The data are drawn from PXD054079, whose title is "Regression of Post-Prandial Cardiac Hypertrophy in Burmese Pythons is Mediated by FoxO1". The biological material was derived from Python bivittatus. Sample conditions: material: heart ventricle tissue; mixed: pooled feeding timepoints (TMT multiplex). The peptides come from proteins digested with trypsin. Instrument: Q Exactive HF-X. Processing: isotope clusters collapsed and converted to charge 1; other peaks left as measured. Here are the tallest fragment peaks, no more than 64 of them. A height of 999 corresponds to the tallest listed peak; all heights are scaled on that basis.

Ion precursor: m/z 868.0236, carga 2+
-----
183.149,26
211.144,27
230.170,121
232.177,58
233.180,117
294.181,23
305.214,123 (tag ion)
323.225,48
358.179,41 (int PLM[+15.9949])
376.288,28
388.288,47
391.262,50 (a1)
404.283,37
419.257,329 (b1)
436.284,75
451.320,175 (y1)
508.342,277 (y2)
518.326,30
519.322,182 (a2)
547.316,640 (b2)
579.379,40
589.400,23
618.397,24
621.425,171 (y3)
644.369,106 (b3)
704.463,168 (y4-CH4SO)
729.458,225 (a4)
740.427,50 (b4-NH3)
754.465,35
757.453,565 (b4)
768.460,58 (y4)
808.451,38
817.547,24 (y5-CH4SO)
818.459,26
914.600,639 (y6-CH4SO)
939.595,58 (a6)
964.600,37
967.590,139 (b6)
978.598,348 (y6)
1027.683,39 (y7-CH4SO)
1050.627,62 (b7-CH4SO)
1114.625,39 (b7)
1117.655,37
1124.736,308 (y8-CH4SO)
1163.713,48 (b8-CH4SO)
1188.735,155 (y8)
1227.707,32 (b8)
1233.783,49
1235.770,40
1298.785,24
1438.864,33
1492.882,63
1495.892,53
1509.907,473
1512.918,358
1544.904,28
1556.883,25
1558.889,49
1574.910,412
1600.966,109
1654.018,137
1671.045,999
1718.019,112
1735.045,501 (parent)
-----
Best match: [+304.2071]-NQPLPLM[+15.9949]LGK[+304.2071]
Estimated confidence: confident
PTMs: a TMTpro tag on the N-terminus, oxidation on M7 and a TMTpro tag on K10
Calculated monoisotopic mass: 1734.0359 Da
Precursor mass error: -1.9 ppm
Explained intensity: 59%
Bond coverage: 8 of 9
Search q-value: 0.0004
Protein match: ATPase family AAA domain-containing protein 3A (ATAD3A, A0A9F5ILT0)
Location: 414-423
Neutral mass: 1734.033 Da
Order not shown by the fragments: P5-L6